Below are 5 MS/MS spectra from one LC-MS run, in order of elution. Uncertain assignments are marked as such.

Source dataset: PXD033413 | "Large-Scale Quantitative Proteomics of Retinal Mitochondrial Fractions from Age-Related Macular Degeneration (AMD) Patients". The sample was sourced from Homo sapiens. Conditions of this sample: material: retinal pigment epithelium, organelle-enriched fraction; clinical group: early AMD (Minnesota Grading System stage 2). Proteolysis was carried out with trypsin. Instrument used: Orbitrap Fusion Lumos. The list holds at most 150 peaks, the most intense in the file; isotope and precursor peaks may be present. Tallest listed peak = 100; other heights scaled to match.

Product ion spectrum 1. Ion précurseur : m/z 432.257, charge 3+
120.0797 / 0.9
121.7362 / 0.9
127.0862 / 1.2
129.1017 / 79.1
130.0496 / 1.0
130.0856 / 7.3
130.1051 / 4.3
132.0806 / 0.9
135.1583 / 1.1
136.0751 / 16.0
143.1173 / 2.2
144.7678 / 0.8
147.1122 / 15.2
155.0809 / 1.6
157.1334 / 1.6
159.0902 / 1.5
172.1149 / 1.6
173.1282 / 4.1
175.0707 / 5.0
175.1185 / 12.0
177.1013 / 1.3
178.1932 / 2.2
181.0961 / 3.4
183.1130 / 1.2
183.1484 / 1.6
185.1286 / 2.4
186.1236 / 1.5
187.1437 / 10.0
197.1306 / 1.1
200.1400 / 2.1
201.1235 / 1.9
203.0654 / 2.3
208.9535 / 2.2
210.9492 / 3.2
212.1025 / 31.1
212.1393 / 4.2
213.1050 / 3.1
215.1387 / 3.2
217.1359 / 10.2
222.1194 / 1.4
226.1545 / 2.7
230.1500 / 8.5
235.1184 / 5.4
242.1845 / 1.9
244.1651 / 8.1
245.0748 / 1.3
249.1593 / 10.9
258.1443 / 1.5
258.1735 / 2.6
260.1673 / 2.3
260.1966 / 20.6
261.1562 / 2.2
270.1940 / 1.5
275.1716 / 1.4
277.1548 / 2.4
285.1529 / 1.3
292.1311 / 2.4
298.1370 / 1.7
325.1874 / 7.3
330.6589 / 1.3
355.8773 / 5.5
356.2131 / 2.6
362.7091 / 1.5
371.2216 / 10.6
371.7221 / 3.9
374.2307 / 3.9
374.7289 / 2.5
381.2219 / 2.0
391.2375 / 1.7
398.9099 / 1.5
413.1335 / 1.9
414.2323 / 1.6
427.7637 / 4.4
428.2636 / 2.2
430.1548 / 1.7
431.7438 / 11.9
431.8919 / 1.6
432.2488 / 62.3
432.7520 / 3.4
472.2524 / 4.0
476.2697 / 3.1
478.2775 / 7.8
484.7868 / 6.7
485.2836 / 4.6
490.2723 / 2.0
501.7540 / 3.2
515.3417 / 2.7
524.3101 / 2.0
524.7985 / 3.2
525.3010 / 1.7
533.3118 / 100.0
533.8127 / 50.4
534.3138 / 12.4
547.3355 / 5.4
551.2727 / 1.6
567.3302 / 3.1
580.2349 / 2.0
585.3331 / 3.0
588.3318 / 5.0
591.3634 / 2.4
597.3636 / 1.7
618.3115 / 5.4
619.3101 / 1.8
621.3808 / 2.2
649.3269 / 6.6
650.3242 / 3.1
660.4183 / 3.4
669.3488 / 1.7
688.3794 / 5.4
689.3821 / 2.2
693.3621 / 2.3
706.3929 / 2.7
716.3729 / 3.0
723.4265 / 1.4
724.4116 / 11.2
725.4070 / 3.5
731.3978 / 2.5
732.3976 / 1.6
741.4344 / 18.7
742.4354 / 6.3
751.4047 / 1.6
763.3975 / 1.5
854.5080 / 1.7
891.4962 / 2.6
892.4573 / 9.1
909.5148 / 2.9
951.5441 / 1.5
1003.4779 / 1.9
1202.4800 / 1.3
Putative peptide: TKPNIPEAIRR [near certain]
Calculated mass: 1293.7517 Da
Marked peaks: y1 175.1185, b2-H2O 212.1393, b2 230.1500, y4 2+ 258.1735, PEA internal 298.1370, PNI internal 325.1874, y9 3+ 355.8773, y9 3+ iso1 356.2131, y6-NH3 2+ 362.7091, y6 2+ 371.2216, y6 2+ iso1 371.7221, y7 2+ 427.7637, y7 2+ iso1 428.2636, y8-NH3 2+ 476.2697, y8 2+ 484.7868, y4 515.3417, y9-H2O 2+ 524.3101, y9-NH3 2+ 524.7985, y9-NH3 2+ iso1 525.3010, y9 2+ 533.3118, y9 2+ iso1 533.8127, y9 2+ iso2 534.3138, y10 2+ 597.3636, y6-H2O 723.4265, y6-NH3 724.4116, y6 741.4344, y6 iso1 742.4354, b7-NH3 763.3975, y8-NH3 951.5441

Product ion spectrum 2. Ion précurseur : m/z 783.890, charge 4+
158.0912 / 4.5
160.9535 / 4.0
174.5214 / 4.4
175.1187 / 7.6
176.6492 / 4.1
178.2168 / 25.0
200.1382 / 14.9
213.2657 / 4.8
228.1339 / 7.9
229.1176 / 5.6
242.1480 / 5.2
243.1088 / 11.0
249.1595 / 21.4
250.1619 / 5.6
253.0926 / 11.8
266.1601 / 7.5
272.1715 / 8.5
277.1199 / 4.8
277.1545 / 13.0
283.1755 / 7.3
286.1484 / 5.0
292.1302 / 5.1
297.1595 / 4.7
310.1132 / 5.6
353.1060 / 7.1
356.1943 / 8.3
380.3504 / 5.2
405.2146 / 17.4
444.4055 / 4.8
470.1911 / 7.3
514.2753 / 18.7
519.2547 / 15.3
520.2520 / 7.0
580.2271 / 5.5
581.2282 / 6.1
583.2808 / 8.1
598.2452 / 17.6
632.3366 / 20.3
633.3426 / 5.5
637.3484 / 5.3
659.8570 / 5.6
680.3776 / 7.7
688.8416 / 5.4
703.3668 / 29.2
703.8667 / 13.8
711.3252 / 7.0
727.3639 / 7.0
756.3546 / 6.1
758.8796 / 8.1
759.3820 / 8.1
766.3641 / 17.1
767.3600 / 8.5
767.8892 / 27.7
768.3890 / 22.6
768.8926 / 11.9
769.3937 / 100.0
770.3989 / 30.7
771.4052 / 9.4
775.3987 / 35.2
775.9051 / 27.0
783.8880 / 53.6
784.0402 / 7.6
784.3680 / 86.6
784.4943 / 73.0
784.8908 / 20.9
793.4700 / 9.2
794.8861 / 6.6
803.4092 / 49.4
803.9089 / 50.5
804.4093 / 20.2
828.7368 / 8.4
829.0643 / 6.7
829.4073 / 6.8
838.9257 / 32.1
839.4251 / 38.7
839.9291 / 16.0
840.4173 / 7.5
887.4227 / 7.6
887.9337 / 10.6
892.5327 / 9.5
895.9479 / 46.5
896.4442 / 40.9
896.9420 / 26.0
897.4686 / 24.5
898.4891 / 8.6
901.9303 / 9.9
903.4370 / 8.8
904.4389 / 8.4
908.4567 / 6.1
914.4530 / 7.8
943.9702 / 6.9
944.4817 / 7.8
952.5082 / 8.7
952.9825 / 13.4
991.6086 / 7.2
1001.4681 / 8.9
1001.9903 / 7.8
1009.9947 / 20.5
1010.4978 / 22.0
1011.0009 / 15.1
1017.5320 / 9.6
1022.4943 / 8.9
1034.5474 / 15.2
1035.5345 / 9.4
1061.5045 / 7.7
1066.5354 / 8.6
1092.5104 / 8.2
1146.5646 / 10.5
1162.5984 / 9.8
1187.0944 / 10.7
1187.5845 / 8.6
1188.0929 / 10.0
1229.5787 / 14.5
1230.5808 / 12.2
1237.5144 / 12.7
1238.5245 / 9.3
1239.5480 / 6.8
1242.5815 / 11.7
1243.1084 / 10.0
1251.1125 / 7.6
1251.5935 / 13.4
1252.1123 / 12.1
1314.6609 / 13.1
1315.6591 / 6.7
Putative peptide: IYQNIQD[Dehydrated]GSLDLNAAESGVQHKPSAPQGGR [likely]; alternatively IYQNIQDGS[Dehydrated]LDLNAAESGVQHKPSAPQGGR [long shot]; alternatively IYQNIQDGSLD[Dehydrated]LNAAESGVQHKPSAPQGGR [long shot]
Marked peaks for the leading candidate: y1-NH3 158.0912, y1 175.1187, NI-CO internal 200.1382, NI internal 228.1339, LD internal 229.1176, IQ internal 242.1480, QN internal 243.1088, a2 249.1595, a2 iso1 250.1619, HK internal 266.1601, b2 277.1545, YQ internal 292.1302, QNI internal 356.1943, b3 405.2146, y5 514.2753, b4 519.2547, b5 632.3366, b5 iso1 633.3426, y13 2+ 659.8570, y14 2+ 703.3668, y14 2+ iso1 703.8667, y15-H2O 2+ 758.8796, y15-H2O 2+ iso1 759.3820, y15 2+ 767.8892, y15 2+ iso1 768.3890, y15 2+ iso2 768.8926, y8 769.3937, y8 iso1 770.3989, y8 iso2 771.4052, parent 4+ 783.8880, y16-NH3 2+ 794.8861, y16 2+ 803.4092, y16 2+ iso1 803.9089, y16 2+ iso2 804.4093, y17 2+ 838.9257, y17 2+ iso1 839.4251, y17 2+ iso2 839.9291, y18-NH3 2+ 887.4227, y18 2+ 895.9479, y18 2+ iso1 896.4442, y18 2+ iso2 896.9420, y19-NH3 2+ 943.9702, b9 1001.4681, y20 2+ 1009.9947, y20 2+ iso1 1010.4978, y20 2+ iso2 1011.0009, y10-NH3 1017.5320, y10 1034.5474, y21 2+ 1066.5354, y11 1162.5984, y24 2+ 1187.0944, b11 1229.5787, b11 iso1 1230.5808, y25-NH3 2+ 1242.5815, y25 2+ 1251.1125

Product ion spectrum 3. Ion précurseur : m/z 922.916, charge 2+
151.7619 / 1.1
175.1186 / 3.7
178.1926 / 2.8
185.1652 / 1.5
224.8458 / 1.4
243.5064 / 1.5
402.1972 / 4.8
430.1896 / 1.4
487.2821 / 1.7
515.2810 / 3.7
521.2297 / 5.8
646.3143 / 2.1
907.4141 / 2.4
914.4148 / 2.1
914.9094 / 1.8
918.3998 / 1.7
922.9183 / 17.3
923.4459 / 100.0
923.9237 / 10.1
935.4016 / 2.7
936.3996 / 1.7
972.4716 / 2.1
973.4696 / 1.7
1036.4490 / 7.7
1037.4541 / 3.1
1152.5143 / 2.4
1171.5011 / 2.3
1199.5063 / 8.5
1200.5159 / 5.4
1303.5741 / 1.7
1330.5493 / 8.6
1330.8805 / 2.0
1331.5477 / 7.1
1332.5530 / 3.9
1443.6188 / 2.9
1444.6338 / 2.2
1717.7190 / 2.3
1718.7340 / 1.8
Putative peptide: KGTDIMYTGT[Formyl]LDC[Carbamidomethyl]WR [toss-up]; alternatively KGTDIMYT[Formyl]GTLDC[Carbamidomethyl]WR [long shot]
Marked peaks for the leading candidate: y1 175.1186, b4 402.1972, b5 515.2810, y3 521.2297, parent 2+ 922.9183, y7 935.4016, y7 iso1 936.3996, y8 1036.4490, y8 iso1 1037.4541, y9 1199.5063, y9 iso1 1200.5159, y10 1330.5493, y10 iso1 1331.5477, y10 iso2 1332.5530

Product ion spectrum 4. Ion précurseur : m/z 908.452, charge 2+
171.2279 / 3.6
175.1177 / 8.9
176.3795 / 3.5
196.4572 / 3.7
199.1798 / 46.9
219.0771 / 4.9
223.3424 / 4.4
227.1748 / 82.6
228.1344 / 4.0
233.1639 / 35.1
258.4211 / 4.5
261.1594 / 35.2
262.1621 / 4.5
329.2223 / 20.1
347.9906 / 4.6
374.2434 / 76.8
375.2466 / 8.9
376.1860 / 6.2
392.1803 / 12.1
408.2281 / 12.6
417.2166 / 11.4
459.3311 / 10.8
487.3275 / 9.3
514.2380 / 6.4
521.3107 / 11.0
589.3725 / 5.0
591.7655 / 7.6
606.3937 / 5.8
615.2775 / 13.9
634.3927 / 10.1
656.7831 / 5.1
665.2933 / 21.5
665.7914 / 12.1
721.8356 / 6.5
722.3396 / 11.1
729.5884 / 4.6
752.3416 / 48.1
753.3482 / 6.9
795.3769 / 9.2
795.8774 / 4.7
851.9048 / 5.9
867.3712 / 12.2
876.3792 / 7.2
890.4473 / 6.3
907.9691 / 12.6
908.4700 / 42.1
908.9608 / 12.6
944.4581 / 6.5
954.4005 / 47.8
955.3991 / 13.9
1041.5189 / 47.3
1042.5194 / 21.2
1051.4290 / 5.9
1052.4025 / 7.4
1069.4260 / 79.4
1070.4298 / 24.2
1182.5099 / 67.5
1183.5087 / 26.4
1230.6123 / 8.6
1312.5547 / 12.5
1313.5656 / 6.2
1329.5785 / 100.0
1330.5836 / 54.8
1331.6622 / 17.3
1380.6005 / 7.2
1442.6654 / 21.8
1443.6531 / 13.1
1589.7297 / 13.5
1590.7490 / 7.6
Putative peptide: ILFIFIDSDHTD[Dehydrated]NQR [very likely]; alternatively ILFIFIDSDHT[Dehydrated]DNQR [long shot]
Calculated mass: 1814.8951 Da
Marked peaks for the leading candidate: y1 175.1177, a2 199.1798, b2 227.1748, LF-CO internal 233.1639, LF internal 261.1594, LF internal iso1 262.1621, b3 374.2434, b3 iso1 375.2466, FID internal 376.1860, FIF internal 408.2281, y3 417.2166, a4 459.3311, b4 487.3275, y4 514.2380, LFIF internal 521.3107, y10 2+ 591.7655, y5 615.2775, b5 634.3927, y11-NH3 2+ 656.7831, y11 2+ 665.2933, y11 2+ iso1 665.7914, y12 2+ 721.8356, y12 2+ iso1 722.3396, y6 752.3416, y6 iso1 753.3482, y13 2+ 795.3769, y13 2+ iso1 795.8774, y14 2+ 851.9048, y7 867.3712, y8 954.4005, y8 iso1 955.3991, y9-NH3 1052.4025, y9 1069.4260, y9 iso1 1070.4298, y10 1182.5099, y10 iso1 1183.5087, y11-NH3 1312.5547, y11-NH3 iso1 1313.5656, y11 1329.5785, y11 iso1 1330.5836, y12 1442.6654, y13 1589.7297

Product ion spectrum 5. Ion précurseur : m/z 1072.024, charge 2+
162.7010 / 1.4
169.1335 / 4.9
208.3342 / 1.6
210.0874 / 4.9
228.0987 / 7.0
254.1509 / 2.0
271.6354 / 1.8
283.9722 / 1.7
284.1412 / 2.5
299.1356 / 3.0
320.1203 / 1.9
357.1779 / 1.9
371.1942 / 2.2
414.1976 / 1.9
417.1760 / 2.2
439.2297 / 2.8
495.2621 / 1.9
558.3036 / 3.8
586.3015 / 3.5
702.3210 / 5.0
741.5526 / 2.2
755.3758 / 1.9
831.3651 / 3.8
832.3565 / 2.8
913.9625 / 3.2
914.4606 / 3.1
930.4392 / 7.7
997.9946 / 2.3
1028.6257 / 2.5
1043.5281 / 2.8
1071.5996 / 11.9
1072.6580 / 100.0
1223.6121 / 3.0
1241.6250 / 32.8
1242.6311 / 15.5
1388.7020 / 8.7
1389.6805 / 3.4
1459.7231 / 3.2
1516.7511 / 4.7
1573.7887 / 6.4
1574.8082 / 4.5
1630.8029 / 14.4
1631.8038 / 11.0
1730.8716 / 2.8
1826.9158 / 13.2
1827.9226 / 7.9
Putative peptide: GSTAPVGGGAFPTIVEREPWD [near certain]
Calculated mass: 2142.0382 Da
Marked peaks: b3-H2O 228.0987, PVG internal 254.1509, PW internal 284.1412, b4-H2O 299.1356, y2 320.1203, STAP internal 357.1779, b5 414.1976, y3 417.1760, PVGGGA internal 439.2297, b6-H2O 495.2621, y5 702.3210, b10 755.3758, y6 831.3651, y17 2+ 913.9625, y17 2+ iso1 914.4606, y7 930.4392, y8 1043.5281, y10-H2O 1223.6121, y10 1241.6250, y10 iso1 1242.6311, y11 1388.7020, y12 1459.7231, y13 1516.7511, y14 1573.7887, y15 1630.8029, y15 iso1 1631.8038, y17 1826.9158, y17 iso1 1827.9226